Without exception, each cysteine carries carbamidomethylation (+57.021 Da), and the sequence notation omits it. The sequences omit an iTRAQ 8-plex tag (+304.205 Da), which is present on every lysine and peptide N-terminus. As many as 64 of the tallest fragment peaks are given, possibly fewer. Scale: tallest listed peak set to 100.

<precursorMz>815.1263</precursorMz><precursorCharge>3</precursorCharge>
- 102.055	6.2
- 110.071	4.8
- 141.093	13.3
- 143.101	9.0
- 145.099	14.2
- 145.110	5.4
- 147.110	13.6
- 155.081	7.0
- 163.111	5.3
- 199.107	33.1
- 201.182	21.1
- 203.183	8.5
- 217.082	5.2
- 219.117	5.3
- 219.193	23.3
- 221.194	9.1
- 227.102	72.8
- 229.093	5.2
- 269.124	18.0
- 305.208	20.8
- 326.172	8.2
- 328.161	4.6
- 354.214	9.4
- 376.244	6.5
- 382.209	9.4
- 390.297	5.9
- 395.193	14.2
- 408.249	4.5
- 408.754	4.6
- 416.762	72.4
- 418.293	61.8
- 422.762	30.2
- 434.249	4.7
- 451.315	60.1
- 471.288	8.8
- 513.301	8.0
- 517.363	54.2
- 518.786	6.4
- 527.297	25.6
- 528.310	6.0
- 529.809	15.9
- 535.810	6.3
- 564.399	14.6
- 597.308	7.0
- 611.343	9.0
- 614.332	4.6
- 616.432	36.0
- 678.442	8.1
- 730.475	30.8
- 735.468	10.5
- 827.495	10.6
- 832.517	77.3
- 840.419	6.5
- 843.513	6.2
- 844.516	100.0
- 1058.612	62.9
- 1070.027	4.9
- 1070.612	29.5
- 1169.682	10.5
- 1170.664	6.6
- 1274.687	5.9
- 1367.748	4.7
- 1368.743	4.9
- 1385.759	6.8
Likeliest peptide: LVVNNPEVSEPEPGNIK [almost certain]
Modified residues: only the fixed ones
Elemental formula: C94[13C]14H179N27[15N]2O34
Precursor mass error: -0.4 ppm
Matched intensity: 73%
Bond coverage: 13 of 16
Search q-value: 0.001
Observed mass: 2442.357 Da
Peak assignments: 102.055: imm. E, 155.081: internal-PG, 199.107: internal-PE-28, 217.082: internal-SE, 227.102: internal-PE, 229.093: internal-NN, 269.124: internal-PGN, 326.172: internal-PEV, 328.161: internal-VNN, 382.209: internal-PGNI, 390.297: a1, 408.249: y5-17^2, 408.754: y5-17^2 13C, 416.762: y5^2, 418.293: b1, 451.315: y1, 517.363: b2, 529.809: y7^2, 564.399: y2, 616.432: b3, 678.442: y3, 730.475: b4, 735.468: y4, 827.495: b5-17, 832.517: y5, 844.516: b5, 1058.612: y7, 1070.612: b7, 1169.682: b8, 1274.687: y9, 1367.748: b10-18, 1368.743: b10-18 13C, 1385.759: b10

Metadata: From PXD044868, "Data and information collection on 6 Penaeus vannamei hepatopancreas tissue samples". Sampled organism(s): Penaeus vannamei. Experimental condition: material: hepatopancreas; treatment: white spot syndrome virus infection; time: 12 h post infection. Enzyme: trypsin. For these measurements the instrument was Q Exactive HF.